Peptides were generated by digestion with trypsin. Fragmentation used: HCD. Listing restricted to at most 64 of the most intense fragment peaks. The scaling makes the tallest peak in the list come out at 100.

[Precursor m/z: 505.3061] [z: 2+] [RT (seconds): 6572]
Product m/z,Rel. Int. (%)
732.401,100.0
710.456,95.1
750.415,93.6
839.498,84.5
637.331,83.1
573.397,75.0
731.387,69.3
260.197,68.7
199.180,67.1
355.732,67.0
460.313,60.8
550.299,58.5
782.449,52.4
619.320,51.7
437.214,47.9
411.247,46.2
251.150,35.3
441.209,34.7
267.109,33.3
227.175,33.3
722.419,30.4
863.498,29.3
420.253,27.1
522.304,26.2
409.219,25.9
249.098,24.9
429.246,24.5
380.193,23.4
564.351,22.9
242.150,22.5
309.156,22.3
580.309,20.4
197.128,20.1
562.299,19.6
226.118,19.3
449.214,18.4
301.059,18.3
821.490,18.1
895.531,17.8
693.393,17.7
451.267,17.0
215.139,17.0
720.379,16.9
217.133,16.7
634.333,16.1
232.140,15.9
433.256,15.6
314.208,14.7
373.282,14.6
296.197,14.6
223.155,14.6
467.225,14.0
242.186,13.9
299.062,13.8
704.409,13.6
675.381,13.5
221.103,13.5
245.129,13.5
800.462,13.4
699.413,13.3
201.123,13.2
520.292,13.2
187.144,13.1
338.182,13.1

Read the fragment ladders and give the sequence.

Precursor (2+) at m/z 505.3061: neutral mass 1008.598 Da.

y ions in order from the C-terminus, measured from water plus a proton (19.018):
y2 260.197: +241.179 = a gap (could be K + L/I, in either order)
y3 373.282: +113.085 = L/I
y4 460.313: +87.031 = S
y5 573.397: +113.084 = L/I
y6 710.456: +137.059 = H
y7 839.498: +129.042 = E
Step from the last y ion to MH+: 170.11 = a gap (could be A + V, or G + L/I, in either order)

Series: b; read from: N-terminus; start: a proton (1.007):
b? 437.214: +436.207 = an unread stretch
b? 550.299: +113.085 = L/I
b? 637.331: +87.032 = S
b? 750.415: +113.084 = L/I
b? 863.498: +113.083 = L/I
Difference between MH+ less water and the last b ion: 128.10 = K

These singly charged ions give only part of the sequence: {170.11}EHLSLLK. Leu and Ile weigh the same, so both are written L.

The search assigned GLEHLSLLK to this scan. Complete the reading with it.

The gap of 170.11 is GL, calculated 170.106.
Calculated mass 1008.597 Da; observed 1008.598 Da.

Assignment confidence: 0.99
Identified fragments: int(LL-CO) (199.180) | int(LS) (201.123) | int(HL-CO) (223.155) | int(LL) (227.175) | y2-H2O (242.186) | int(EH-H2O) (249.098) | int(HL) (251.150) | y2 (260.197) | int(EH) (267.109) | int(LSL-H2O) (296.197) | int(LSL) (314.208) | int(HLS) (338.182) | y6++ (355.732) | y3 (373.282) | int(LEH) (380.193) | a4 (409.219) | y7-H2O++ (411.247) | y7++ (420.253) | b4 (437.214) | int(HLSL) (451.267) | y4 (460.313) | int(EHLS) (467.225) | a5 (522.304) | b5 (550.299) | y5 (573.397) | b6-H2O (619.320) | b6 (637.331) | y6 (710.456) | a7 (722.419) | b7-H2O (732.401) | b7 (750.415) | y7-H2O (821.490) | y7 (839.498) | b8 (863.498)